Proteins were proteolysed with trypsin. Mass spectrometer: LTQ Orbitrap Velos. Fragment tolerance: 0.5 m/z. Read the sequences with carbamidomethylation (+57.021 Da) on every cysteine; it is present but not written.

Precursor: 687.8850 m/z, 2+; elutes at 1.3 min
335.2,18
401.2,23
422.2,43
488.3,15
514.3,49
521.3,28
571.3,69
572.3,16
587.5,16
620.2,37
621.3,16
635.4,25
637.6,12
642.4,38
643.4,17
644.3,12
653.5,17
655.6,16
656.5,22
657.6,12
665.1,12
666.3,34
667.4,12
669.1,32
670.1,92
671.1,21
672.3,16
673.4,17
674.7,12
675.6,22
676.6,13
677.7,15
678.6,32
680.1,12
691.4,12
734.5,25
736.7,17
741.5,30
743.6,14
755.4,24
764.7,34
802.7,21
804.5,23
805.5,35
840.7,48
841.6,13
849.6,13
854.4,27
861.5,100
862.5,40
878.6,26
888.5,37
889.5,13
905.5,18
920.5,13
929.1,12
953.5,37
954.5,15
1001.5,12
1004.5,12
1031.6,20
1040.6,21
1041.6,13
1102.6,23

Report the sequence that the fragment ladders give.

In neutral form, the 2+ precursor at m/z 687.8850 has a mass of 1373.755 Da.

For the y series, read from the C-terminus and start from water plus a proton (19.018):
y 335.2: +316.2 = a gap that may be C(+57.02) + R (this step gives no order)
y 422.2: +87.0 = S
y 521.3: +99.1 = V
y 691.4: +170.1 = a gap that may be A + V, or G + L/I (this step gives no order)
y 804.5: +113.1 = L/I
y 861.5: +57.0 = G
y 1031.6: +170.1 = a gap that may be A + V, or G + L/I (this step gives no order)
y 1102.6: +71.0 = A
Mass difference, last y ion to MH+: 272.2 = an open gap

b fragments, read from the N-terminus, starting with one proton (1.007):
b 401.2: +400.2 = an open gap
b 514.3: +113.1 = L/I
b 571.3: +57.0 = G
b 755.4: +184.1 = a gap that may be A + L/I, or P + S (this step gives no order)
b 854.4: +99.0 = V
b 953.5: +99.1 = V
b 1040.6: +87.1 = S
Last b ion to MH+ minus water: 316.2 = a gap that may be C(+57.02) + R (this step gives no order)

Given the precursor mass, the b ion at 401.2 and the y ion at 1031.6 break bonds that are 57.0 apart: G
Given the precursor mass, the b ion at 755.4 and the y ion at 691.4 break bonds that are 71.0 apart: A

Together the steps give [272.2 Da]AGLGLAVVS[316.2 Da], with each open stretch written as its mass. I and L are not distinguished.

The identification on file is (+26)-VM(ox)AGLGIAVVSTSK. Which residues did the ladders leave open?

272.2 Da is (+26)-VM(ox), whose residues add up to 272.119.
316.2 Da is TSK, whose residues add up to 316.175.
The whole peptide comes to 1373.759 Da, against 1373.755 measured.

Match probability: 90%
Annotated peaks:
m/z 335.2: y3
m/z 422.2: y4
m/z 521.3: y5
m/z 691.4: y7
m/z 804.5: y8
m/z 861.5: y9
m/z 1031.6: y11
m/z 1102.6: y12
m/z 401.2: b4
m/z 514.3: b5
m/z 571.3: b6
m/z 755.4: b8
m/z 854.4: b9
m/z 953.5: b10
m/z 1040.6: b11
m/z 673.4: y7-H2O
m/z 666.3: b7-H2O
m/z 678.6: precursor-H2O^2
m/z 572.3: b6+i
m/z 667.4: b7-H2O+i
m/z 862.5: y9+i
m/z 954.5: b10+i
m/z 1041.6: b11+i